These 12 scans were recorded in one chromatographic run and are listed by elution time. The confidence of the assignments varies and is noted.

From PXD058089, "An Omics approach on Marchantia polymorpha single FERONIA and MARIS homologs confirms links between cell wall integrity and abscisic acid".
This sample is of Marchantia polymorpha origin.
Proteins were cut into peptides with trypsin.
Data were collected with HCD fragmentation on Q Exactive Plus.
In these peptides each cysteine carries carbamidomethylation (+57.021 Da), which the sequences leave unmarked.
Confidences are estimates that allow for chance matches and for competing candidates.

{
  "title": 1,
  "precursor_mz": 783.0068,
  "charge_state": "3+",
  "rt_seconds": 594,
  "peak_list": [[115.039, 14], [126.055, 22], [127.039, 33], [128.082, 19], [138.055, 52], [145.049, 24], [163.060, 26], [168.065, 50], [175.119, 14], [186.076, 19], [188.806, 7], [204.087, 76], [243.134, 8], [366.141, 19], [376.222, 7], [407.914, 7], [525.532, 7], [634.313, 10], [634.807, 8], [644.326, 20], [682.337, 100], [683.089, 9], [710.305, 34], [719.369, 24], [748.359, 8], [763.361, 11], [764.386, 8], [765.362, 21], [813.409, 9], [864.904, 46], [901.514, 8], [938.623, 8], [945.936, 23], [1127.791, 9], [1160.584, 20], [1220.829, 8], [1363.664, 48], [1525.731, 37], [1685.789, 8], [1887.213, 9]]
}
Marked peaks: no ion series assigned
Peptide call: no reliable match

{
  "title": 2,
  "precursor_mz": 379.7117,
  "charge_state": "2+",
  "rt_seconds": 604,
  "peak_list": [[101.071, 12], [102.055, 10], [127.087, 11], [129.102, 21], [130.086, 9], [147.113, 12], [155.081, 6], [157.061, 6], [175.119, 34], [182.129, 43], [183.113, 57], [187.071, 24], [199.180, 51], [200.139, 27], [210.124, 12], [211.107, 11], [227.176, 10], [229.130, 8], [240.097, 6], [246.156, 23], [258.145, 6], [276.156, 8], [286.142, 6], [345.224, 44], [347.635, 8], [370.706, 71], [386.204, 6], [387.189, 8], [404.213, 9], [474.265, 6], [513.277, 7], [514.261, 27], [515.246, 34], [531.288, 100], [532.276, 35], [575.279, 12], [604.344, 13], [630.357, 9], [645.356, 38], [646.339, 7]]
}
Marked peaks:
- y5, 531.288
- prec-H2O(2+), 370.706
- y3, 345.224
- y1, 175.119
- y5-NH3, 514.261
- a2, 200.139
- int(GE), 187.071
- y2, 246.156
- b2-H2O, 210.124
- a1, 101.071
- b2-NH3, 211.107
- imm(E), 102.055
- y6, 630.357
- y2-NH3, 229.130
- int(VGE), 286.142
- y4, 474.265
Peptide call: QVGEVAR
Reliability: 98%
Mass error: +0.8 ppm
Bonds covered: 6 of 6
From protein: Serine aminopeptidase S33 domain-containing protein (AXG93_3137s1070, A0A176W3S4)
Protein's organism: Marchantia polymorpha

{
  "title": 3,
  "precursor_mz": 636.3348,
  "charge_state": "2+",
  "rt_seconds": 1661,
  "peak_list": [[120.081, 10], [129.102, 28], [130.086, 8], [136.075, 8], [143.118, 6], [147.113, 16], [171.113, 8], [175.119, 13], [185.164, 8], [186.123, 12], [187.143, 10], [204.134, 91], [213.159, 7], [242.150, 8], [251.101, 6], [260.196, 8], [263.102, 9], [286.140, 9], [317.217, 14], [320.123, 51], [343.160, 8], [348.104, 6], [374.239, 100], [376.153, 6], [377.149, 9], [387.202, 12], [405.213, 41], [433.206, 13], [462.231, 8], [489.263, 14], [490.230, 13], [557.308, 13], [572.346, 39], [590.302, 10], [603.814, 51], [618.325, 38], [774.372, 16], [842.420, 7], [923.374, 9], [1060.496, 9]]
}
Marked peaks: no ion series assigned
Peptide call: no peptide assigned

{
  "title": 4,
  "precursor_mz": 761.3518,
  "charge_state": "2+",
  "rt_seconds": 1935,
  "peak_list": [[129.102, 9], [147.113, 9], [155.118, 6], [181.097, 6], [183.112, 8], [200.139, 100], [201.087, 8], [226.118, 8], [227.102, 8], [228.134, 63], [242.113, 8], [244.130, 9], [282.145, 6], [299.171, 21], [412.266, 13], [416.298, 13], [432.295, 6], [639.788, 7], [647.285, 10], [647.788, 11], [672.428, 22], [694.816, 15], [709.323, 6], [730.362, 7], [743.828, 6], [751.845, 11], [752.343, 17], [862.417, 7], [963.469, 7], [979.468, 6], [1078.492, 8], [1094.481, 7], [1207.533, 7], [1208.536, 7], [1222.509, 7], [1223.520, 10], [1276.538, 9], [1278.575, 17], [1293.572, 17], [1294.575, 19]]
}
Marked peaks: no ion series assigned
Peptide call: not identified

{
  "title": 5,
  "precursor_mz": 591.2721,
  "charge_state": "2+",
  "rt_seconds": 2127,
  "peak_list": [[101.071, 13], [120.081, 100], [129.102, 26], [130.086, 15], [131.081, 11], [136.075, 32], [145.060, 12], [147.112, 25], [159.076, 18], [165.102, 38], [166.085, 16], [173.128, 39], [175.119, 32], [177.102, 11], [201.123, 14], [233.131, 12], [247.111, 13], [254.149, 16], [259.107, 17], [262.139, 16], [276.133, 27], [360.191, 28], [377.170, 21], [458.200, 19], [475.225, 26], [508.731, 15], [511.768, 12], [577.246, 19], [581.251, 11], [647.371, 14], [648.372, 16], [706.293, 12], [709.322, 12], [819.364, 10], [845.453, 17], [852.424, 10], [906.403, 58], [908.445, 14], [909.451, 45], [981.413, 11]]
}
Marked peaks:
- imm(F), 120.081
- y8, 906.403
- b2, 276.133
- y1-H2O, 129.102
- y1, 147.112
- y3, 377.170
- y5, 577.246
- b2-NH3, 259.107
- y2, 262.139
- y1-NH3, 130.086
- y9-H2O(2+), 508.731
- imm(Q), 101.071
- y6, 706.293
- y7, 819.364
Peptide call: FQSLEAEDDK
Reliability: 95%
Mass error: +4.1 ppm
Bonds covered: 7 of 9
From protein: Uncharacterized protein (Mp_1g11190, A0AAF6ANX7)
Protein's organism: Marchantia polymorpha

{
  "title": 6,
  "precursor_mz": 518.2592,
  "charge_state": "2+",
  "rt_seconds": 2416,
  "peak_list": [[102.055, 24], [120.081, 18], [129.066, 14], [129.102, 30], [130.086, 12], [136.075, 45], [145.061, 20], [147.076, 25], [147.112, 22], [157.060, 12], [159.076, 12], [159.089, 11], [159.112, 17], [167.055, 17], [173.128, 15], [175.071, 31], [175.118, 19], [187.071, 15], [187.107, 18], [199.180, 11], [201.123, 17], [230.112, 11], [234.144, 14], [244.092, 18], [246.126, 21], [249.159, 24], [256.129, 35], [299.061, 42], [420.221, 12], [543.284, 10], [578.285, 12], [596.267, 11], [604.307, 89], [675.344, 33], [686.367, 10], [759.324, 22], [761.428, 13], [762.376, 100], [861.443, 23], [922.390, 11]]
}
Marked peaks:
- y7, 762.376
- y5, 604.307
- b3-H2O, 256.129
- y6, 675.344
- b2, 175.071
- y1-H2O, 129.102
- a2, 147.076
- y8, 861.443
- y1, 147.112
- int(SV), 187.107
- int(SV-CO), 159.112
- y2, 234.144
- b2-H2O, 157.060
- y1-NH3, 130.086
- y3, 420.221
- int(SA), 159.076
- imm(W), 159.089
Peptide call: SSVSAPSWSK
Reliability: 99%
Mass error: +0.6 ppm
Bonds covered: 7 of 9

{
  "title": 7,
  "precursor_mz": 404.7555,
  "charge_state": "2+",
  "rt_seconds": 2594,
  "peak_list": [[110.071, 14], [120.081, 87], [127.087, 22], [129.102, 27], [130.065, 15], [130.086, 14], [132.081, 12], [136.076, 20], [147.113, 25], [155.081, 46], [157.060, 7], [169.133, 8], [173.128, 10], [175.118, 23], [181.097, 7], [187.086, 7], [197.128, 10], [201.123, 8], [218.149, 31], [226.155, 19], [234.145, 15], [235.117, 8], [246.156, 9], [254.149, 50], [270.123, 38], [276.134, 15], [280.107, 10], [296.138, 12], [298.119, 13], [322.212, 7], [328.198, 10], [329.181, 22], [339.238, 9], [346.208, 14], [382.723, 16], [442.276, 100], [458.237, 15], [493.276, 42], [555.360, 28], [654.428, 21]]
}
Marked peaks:
- y4, 442.276
- b3, 254.149
- b2, 155.081
- y5, 555.360
- y1, 175.118
- a2, 127.087
- y6, 654.428
- a3, 226.155
- y3-NH3, 328.198
- y2, 246.156
Peptide call: GPVIPVAR
Reliability: 80%

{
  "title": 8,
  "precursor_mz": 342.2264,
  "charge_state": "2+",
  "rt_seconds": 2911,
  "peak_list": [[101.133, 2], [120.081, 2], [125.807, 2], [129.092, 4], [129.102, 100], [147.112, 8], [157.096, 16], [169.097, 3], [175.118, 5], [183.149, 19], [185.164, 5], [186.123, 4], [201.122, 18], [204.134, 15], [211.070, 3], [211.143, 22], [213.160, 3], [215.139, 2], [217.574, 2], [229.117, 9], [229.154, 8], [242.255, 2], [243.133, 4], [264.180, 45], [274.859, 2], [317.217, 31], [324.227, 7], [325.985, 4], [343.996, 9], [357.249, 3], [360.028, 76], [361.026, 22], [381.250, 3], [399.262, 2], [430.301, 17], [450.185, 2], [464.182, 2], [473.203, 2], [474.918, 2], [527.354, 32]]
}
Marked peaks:
- a2, 129.102
- y5(2+), 264.180
- y5, 527.354
- y3, 317.217
- int(PL), 211.143
- int(PL-CO), 183.149
- y4, 430.301
- b2, 157.096
- y2, 204.134
- y1, 147.112
- int(PLL), 324.227
- y2-H2O, 186.123
- int(PLLG), 381.250
Peptide call: GVPLLGK
Reliability: 85%
Mass error: +0.7 ppm
Bonds covered: 5 of 6

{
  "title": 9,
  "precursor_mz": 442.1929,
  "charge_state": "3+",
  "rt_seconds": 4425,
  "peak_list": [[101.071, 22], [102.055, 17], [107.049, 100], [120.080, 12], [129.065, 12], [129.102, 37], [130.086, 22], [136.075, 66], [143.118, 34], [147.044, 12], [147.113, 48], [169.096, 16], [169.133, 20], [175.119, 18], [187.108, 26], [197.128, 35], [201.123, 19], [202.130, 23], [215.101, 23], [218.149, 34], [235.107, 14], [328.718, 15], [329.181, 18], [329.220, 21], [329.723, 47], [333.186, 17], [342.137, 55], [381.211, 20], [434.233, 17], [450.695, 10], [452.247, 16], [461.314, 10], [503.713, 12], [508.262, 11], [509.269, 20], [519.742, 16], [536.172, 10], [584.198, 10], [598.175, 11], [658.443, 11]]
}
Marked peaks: no ion series assigned
Peptide call: no reliable match

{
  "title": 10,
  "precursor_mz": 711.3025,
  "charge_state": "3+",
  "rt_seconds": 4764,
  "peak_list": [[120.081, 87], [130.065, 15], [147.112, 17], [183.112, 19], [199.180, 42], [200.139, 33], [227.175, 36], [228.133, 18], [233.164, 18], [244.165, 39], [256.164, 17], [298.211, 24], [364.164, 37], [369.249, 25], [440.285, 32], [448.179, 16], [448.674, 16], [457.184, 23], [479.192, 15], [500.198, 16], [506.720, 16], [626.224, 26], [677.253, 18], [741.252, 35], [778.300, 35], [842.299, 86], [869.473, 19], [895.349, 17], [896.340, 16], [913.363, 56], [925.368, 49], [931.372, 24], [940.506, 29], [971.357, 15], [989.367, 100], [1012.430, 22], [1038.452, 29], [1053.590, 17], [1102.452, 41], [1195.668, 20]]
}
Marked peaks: no ion series assigned
Peptide call: unidentified
A peptide near this m/z would explain some peaks: ILAALANTDVPVPK/2 at m/z 711.42, with y1 147.112, b2 227.175, y2 244.165, b3 298.211, b4 369.249, y4 440.285, y8 869.473, y9 940.506, y10 1053.590, y12 1195.668

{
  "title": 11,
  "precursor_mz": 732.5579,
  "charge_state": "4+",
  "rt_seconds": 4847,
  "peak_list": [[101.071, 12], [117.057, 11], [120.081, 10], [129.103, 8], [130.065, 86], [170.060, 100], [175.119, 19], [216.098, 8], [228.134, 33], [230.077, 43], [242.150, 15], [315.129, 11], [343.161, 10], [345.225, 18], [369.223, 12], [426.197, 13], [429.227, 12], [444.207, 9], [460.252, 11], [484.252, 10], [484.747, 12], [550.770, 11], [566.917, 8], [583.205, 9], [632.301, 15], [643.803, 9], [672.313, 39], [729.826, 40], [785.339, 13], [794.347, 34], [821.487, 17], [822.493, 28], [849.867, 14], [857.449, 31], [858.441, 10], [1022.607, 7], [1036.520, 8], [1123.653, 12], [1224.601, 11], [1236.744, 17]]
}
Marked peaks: no ion series assigned
Peptide call: no reliable match

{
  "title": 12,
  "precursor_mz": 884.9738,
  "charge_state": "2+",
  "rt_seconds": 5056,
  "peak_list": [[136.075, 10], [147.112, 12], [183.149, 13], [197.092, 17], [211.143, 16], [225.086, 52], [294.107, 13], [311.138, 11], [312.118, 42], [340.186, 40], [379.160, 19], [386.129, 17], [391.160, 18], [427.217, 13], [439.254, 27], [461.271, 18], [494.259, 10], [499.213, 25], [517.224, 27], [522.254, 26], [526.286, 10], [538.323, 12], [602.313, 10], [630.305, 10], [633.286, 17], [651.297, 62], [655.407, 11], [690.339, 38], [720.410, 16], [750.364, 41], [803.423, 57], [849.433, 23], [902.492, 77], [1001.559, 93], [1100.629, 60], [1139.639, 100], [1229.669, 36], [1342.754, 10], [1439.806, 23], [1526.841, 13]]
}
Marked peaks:
- y10, 1139.639
- b6, 517.224
- b6-H2O, 499.213
- b5-H2O, 386.129
- y1, 147.112
- b7, 630.305
- a7, 602.313
Peptide call: SGGSDLIPNLQGQLLEK
Reliability: 60%